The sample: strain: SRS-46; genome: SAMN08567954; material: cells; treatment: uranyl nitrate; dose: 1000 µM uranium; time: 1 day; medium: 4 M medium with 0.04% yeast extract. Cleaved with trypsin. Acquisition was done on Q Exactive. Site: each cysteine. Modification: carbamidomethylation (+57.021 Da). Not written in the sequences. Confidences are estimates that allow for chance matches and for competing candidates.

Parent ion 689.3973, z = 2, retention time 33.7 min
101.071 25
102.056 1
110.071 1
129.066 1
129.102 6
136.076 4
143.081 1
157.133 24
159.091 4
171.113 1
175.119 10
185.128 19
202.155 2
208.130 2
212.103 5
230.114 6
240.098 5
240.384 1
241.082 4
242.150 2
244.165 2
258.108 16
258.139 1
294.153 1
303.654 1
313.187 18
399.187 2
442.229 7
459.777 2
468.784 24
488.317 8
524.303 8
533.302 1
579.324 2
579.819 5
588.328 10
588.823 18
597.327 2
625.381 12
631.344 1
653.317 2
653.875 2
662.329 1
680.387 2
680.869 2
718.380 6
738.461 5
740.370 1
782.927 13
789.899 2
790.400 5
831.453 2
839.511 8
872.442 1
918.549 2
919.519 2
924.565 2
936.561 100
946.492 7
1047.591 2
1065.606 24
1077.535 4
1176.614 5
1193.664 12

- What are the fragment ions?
  y(1) +R = 175.119, y(4) +TVI = 488.317, y(5) +H = 625.381, y(6) +L = 738.461, y(7) +T = 839.511, y(8) +P = 936.561, y(8) 2+ = 468.784, y(9) +E = 1065.606, y(9) 2+ = 533.302, y(10) +Q = 1193.664, y(11) 2+ +L = 653.875, b(2) +AL = 185.128, b(3) +Q = 313.187, b(4) +E = 442.229, y(8)-H2O = 918.549, y(8)-H2O 2+ = 459.777, y(9)-H2O = 1047.591, y(9)-H2O 2+ = 524.303, y(10)-H2O 2+ = 588.328, y(10)-NH3 2+ = 588.823, a(2) = 157.133, p-H2O 2+ = 680.387, internal QE-CO = 230.114, internal QE-H2O = 240.098, internal LQ = 242.150, internal QE = 258.108, imm. Q = 101.071, imm. E = 102.056, imm. H = 110.071

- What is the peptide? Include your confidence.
  ALQEPTLHTVIR
Probability correct: 99%

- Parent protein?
  3-hydroxyacyl-CoA dehydrogenase (WT26_13175, A0A1B4PWK7, Burkholderia cepacia), residues 71 to 82; it is shared, with other genes numbering 20.